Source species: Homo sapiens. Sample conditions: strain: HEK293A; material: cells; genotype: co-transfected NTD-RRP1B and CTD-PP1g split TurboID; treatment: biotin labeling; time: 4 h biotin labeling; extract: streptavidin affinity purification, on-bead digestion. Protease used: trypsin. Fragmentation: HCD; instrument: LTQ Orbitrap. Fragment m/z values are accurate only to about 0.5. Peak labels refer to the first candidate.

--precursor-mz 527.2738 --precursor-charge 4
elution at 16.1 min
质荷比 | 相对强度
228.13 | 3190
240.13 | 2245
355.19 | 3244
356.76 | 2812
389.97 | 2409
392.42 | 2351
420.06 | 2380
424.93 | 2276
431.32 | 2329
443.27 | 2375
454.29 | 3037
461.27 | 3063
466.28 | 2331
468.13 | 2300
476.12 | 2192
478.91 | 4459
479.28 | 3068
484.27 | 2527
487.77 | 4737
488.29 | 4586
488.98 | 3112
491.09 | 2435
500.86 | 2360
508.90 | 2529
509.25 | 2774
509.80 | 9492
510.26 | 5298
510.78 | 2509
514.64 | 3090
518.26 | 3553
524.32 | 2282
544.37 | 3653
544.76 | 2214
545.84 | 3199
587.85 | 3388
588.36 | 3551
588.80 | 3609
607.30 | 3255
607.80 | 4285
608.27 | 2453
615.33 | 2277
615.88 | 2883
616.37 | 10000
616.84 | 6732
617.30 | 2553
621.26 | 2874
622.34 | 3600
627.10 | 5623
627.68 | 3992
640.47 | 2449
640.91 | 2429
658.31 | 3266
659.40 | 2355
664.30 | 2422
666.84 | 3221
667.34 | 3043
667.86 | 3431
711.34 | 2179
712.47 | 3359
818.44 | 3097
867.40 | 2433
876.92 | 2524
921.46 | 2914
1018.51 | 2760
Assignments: 228.13 = b2+, 392.42 = y10+++, 510.26 = b10++, 544.37 = y9++, 587.85 = y10++, 616.37 = y11++, 627.10 = y17+++, 666.84 = y12++, 667.86 = b13++, 711.34 = b14++, 818.44 = y15++
Putative peptide: VQKDESSTGSLAMSTRPRR
Estimated confidence: very high, 99%
Modifications: none | Monoisotopic mass: 2105.0647 Da | Mass error: +0.6 ppm | Cleavages seen: 8 of 18 | Source protein: Nucleolar protein 8 (NOL8, Q76FK4) | Protein's organism: Homo sapiens | Measured neutral mass: 2105.066 Da | Residues whose order the peaks leave open: V1-Q2, K3-D4, E5-S7, L11-M13, T15-R19